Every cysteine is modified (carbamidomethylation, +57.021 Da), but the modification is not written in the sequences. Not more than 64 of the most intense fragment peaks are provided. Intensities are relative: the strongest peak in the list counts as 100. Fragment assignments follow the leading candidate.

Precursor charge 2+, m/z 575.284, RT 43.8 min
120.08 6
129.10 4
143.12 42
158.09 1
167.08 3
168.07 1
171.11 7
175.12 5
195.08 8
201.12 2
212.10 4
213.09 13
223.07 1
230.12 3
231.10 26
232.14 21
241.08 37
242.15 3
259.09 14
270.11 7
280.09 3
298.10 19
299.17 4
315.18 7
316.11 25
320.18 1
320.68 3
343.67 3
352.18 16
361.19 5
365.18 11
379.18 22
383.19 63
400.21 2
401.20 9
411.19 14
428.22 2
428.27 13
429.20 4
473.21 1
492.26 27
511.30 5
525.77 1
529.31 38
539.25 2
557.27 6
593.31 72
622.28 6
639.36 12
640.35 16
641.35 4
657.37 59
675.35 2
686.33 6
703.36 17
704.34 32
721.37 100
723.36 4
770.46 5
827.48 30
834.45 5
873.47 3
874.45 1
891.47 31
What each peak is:
  175.12 y1+
  232.14 y2+
  379.18 y3+
  492.26 y4+
  593.31 y5+
  721.37 y6+
  361.19 y6++
  834.45 y7+
  891.47 y8+
  259.09 b2+
  316.11 b3+
  429.20 b4+
  158.09 y1-NH3+
  315.18 y3-CH4SO+
  428.27 y4-CH4SO+
  529.31 y5-CH4SO+
  657.37 y6-CH4SO+
  703.36 y6-H2O+
  704.34 y6-NH3+
  352.18 y6-H2O++
  770.46 y7-CH4SO+
  827.48 y8-CH4SO+
  873.47 y8-H2O+
  874.45 y8-NH3+
  241.08 b2-H2O+
  298.10 b3-H2O+
  411.19 b4-H2O+
  539.25 b5-H2O+
  231.10 a2+
  401.20 a4+
  143.12 internal GI-CO
  171.11 internal GI
  212.10 internal QT-H2O
  230.12 internal QT
  242.15 internal IQ
  299.17 internal GIQ
  428.22 internal EGIQ
Possible peptides:
* EEGIQTLM[Oxidation]GR (confidence 99%)
Modifications: oxidation on M8
Chemical formula: C46H80N14O18S
Calculated mass: 1148.5496 Da
Intensity explained: 79%
Cleavages seen: 8 of 9
Order not fixed by the main ion series: none

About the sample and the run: The specimen is from Homo sapiens. Spectra were acquired by HCD fragmentation.